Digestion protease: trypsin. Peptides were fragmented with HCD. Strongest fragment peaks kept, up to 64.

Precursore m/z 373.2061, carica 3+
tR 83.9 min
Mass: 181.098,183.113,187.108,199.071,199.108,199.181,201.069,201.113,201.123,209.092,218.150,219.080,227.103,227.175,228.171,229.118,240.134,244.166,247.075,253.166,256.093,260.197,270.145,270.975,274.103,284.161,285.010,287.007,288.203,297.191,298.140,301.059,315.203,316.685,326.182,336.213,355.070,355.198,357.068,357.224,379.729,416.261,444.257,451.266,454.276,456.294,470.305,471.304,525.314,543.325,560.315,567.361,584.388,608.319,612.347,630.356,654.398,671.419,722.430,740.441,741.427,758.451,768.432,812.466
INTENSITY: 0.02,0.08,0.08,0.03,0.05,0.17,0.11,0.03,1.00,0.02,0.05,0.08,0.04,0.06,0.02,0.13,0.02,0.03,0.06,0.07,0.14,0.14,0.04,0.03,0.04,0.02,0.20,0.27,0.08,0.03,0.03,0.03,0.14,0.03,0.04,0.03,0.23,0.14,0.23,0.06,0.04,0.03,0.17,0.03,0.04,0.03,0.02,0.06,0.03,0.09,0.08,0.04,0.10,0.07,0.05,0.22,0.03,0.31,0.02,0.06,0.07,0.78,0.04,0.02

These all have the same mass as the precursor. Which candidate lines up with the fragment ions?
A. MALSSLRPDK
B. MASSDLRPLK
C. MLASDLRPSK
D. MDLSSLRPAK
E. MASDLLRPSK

D, which is MDLSSLRPAK.

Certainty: 0.99
Peak labels: 201.123: y2-17, 218.150: y2, 219.080: a2, 229.118: int. DL, 247.075: b2, 297.191: y3-18, 315.203: y3, 336.213: y6^2, 357.224: int. SLR, 379.729: y7^2, 444.257: int. SSLR, 454.276: y4-17, 471.304: y4, 567.361: y5-17, 584.388: y5, 654.398: y6-17, 671.419: y6, 740.441: y7-18, 741.427: y7-17, 758.451: y7